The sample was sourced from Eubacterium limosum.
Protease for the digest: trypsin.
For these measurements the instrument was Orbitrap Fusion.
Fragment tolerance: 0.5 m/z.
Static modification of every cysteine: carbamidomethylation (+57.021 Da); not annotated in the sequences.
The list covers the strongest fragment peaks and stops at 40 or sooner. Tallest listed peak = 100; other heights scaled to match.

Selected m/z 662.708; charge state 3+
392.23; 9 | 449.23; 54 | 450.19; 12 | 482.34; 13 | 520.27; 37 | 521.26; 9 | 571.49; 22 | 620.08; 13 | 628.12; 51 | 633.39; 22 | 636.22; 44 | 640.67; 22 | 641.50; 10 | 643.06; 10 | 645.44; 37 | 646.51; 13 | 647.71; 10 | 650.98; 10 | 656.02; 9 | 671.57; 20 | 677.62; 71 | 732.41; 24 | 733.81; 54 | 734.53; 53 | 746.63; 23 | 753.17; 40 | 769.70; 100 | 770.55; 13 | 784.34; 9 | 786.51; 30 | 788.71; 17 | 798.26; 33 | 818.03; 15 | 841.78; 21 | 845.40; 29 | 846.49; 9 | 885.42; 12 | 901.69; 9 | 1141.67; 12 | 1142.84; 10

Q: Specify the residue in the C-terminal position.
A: Residue: lysine (K).

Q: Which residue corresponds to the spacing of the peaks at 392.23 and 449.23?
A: Subtraction gives 57.00, which matches the residue mass of glycine (G) (57.02).

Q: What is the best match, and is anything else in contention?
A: IALLAYGPDQVIVLAGMNK
Match confidence: confident

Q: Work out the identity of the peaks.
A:
392.23  y3
449.23  y4
450.19  y4 13C
482.34  b5
520.27  y5
521.26  y5 13C
571.49  b11²⁺
628.12  b12²⁺
633.39  y6
643.06  y12²⁺
645.44  b6
646.51  b6 13C
671.57  y13²⁺
677.62  b13²⁺
732.41  y7
733.81  b14²⁺
753.17  y14²⁺
769.70  b15²⁺
788.71  y15²⁺
798.26  b16²⁺
845.40  y8 or y16²⁺
901.69  y17²⁺
1141.67  b11
1142.84  b11 13C

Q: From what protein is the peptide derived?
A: Lactate utilization protein (B2M23_00975, A0AAC9QRI2), residues 121 to 139; number of other genes with the same peptide: 1.

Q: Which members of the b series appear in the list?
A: b5, b6, b11, b12, b13, b14, b15 and b16.